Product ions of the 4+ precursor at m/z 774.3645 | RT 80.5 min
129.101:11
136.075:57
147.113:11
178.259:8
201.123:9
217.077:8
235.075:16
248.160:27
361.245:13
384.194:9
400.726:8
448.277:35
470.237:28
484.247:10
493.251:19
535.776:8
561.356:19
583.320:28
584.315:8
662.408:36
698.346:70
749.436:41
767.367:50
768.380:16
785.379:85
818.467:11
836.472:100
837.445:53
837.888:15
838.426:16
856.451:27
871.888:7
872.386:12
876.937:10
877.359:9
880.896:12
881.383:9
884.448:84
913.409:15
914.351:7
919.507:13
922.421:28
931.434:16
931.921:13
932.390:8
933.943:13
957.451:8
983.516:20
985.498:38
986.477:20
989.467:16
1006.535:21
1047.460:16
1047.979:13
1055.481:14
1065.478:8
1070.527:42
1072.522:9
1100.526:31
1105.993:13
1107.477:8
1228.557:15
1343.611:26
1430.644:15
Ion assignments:
y1 +K	147.113
y2 +T	248.160
y3 +L	361.245
y4 +S	448.277
y5 +L	561.356
y6 +T	662.408
y7 +S	749.436
y8 +S	836.472
y9 +M[+15.9949]	983.516
y10 +S	1070.527
y10(2+)	535.776
y17(2+)	933.943
y19(2+) +DQ	1055.481
y20(2+) +T	1105.993
b4	470.237
b5 +L	583.320
b6 +D	698.346
b7 +S	785.379
b8 +V	884.448
b9 +T	985.498
b9(2+)	493.251
b10 +D	1100.526
b12 +QD	1343.611
b13 +S	1430.644
b16(2+) +KDS	880.896
b17(2+) +T	931.434
y1-H2O	129.101
y8-H2O	818.467
y9-CH4SO	919.507
y18-NH3(2+)	989.467
b7-H2O	767.367
b7-H2O(2+)	384.194
b9-H2O(2+)	484.247
b16-H2O(2+)	871.888
b16-NH3(2+)	872.386
b17-H2O(2+)	922.421
b19-H2O(2+)	1047.460
a8	856.451
a10	1072.522
int(VT)	201.123
int(SM[+15.9949])	235.075
immonium Y	136.075
First choice: [+42.0106]-RDGVLDSVTDQDSKDSTYSM[+15.9949]SSTLSLTK (low)
Precursor neutral mass: 3093.429 Da

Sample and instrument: Sample conditions: organism: Saccharomyces cerevisiae. Peptides were produced with trypsin as the protease. Method used for fragmentation: HCD.